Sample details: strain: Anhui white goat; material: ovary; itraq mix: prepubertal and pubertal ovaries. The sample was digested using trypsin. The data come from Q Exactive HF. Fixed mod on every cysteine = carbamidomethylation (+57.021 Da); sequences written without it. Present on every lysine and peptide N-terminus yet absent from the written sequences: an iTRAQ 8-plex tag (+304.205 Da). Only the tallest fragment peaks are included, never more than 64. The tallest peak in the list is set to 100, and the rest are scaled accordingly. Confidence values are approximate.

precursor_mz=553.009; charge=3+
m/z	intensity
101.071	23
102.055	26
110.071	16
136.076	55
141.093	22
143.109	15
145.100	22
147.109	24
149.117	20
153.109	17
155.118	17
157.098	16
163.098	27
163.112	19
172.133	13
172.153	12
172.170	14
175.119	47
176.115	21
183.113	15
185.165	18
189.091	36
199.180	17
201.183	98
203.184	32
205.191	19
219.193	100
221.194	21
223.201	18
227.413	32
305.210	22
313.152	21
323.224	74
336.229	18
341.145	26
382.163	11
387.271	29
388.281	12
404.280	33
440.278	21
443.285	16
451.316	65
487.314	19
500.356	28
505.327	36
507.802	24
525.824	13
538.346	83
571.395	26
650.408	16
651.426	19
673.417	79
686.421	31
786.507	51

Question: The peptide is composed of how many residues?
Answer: It has 10 residues.

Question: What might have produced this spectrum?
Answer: VTPAIVAYSK
Confidence in the match: near certain

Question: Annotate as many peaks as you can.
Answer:
136.08,imm. Y
305.21,whole tag
404.28,b1
451.32,y1
487.31,b2-H2O
505.33,b2
538.35,y2
673.42,b4
786.51,b5

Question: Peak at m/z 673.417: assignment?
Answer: m/z 673.417, ion b4, the first 4 residues (VTPA), charge 1+.